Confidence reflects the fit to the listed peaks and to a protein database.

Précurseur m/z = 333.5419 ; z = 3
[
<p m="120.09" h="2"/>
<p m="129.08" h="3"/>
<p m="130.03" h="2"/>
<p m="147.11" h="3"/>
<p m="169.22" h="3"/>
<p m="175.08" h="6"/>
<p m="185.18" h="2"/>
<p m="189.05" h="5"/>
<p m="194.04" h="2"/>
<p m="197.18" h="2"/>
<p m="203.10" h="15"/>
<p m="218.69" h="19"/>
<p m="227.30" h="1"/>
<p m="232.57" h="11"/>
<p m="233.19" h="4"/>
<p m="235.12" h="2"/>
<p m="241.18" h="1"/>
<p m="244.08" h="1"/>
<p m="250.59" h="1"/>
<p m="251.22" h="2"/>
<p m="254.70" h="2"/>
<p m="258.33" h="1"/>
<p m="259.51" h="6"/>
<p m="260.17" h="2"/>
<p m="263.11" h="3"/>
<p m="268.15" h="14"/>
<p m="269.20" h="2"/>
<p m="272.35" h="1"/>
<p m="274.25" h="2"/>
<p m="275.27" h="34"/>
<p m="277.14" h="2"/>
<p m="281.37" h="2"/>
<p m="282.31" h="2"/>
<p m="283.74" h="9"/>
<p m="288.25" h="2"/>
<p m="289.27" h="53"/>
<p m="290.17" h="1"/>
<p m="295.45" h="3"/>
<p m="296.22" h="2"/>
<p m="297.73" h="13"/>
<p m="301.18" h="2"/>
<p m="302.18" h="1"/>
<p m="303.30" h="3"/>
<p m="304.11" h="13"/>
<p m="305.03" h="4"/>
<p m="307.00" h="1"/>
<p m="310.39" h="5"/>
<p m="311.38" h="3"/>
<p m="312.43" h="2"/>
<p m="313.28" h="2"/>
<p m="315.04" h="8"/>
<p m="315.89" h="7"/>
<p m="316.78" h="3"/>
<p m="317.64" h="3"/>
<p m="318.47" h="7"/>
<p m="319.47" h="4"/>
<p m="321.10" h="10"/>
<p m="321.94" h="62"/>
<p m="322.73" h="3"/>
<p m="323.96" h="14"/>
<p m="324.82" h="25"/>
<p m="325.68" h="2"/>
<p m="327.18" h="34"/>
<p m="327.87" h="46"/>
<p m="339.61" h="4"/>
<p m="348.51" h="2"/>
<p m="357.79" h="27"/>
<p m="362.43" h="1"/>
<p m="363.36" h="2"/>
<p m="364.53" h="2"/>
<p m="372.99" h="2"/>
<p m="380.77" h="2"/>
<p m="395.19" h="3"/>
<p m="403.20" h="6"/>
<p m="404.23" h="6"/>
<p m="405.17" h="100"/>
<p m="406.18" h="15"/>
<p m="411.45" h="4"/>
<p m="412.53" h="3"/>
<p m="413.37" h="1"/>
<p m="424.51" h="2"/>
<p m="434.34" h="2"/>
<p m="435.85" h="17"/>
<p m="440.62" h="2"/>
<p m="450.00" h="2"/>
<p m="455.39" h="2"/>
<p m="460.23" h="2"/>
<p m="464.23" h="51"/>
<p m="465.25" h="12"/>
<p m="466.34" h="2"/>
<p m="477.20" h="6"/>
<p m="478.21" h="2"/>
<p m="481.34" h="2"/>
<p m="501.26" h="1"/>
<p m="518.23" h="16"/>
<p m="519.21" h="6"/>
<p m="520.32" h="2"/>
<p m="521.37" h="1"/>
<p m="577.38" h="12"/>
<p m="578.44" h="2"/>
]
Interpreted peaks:
* 175.08 = y1 +R
* 304.11 = y2 +E
* 405.17 = y3 +T
* 203.10 = y3²⁺
* 518.23 = y4 +I
* 357.79 = y6²⁺ +PV
* 435.85 = y7²⁺ +R
* 297.73 = b5²⁺
* 268.15 = b2-NH3
* 327.87 = p-H2O³⁺
* 406.18 = y3 13C
* 519.21 = y4 13C
What it could be:
1. KRPVITER | 0.98
Mods: none
Error: +0.6 ppm
Intensity explained: 35%
Backbone bonds with an ion: 6 of 7
Source protein: Large ribosomal subunit protein uL23 (rplW, P42924)
Organism: Bacillus subtilis
Neutral mass: 997.604 Da
Peptide ends: one end was not made by the enzyme
Order not shown by the fragments: P3-V4

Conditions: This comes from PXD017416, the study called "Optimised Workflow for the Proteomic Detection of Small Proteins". The sample was prepared from Bacillus subtilis subsp. subtilis str. 168. Sample details: strain: 168 trp+; material: cells (intracellular proteins); extract: Lys-C digest; method: LTQ Orbitrap Elite, CID. How were the ions fragmented? By CID. Fragment tolerance: 0.5 m/z.